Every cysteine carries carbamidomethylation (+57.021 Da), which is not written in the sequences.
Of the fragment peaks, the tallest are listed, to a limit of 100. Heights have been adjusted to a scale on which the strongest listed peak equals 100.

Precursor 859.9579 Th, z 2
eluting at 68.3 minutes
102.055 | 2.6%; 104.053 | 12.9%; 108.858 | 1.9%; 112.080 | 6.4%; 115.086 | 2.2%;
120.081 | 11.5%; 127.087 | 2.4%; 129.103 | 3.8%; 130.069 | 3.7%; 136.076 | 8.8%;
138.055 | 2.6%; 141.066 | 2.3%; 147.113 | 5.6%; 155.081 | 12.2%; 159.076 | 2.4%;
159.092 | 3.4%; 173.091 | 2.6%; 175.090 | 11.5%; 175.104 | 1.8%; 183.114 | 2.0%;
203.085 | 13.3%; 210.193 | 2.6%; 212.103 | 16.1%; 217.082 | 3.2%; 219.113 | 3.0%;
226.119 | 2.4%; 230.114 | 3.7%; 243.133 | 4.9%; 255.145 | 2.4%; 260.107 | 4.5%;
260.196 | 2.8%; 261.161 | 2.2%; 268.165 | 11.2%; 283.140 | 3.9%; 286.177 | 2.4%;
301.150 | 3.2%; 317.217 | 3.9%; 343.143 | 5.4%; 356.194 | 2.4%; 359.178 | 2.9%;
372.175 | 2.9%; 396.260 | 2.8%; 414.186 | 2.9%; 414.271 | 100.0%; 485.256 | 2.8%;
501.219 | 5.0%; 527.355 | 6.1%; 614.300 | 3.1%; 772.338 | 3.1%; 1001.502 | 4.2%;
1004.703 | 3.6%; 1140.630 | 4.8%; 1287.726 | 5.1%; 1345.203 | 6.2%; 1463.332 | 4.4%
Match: MAGTAFLEEELLPGLK (99%)
Modified residues: none
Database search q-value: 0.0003
Protein match: Periplasmic binding protein (TPE_2610, S5ZQZ7)
Location: 101-116
Order taken from the database: M1-A2, T4-A5, F6-L11
Explained peaks:
y1 147.11
y2 260.20
y3 317.22
y4 414.27
y5 527.36
y11 1287.73
b2 203.09
b3 260.11
y1-H2O 129.10
y4-H2O 396.26
b4-H2O 343.14
b5-H2O 414.19
a2 175.09
internal PG-CO 127.09
internal GT-H2O 141.07
internal PG 155.08
internal GT 159.08
internal TA 173.09
internal AGT-H2O 212.10
internal AF 219.11
internal AGT 230.11
internal LE 243.13
internal FL 261.16
internal LPG 268.17
internal AGTA 301.15
internal LEE 372.18
internal LEEE 501.22
E immonium 102.06
M immonium 104.05
F immonium 120.08

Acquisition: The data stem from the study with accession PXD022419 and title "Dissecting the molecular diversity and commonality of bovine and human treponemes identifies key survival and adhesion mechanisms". Sample details: organism: Treponema pedis; material: cell pellet. Digestion enzyme: trypsin. The measurements were made on Q Exactive.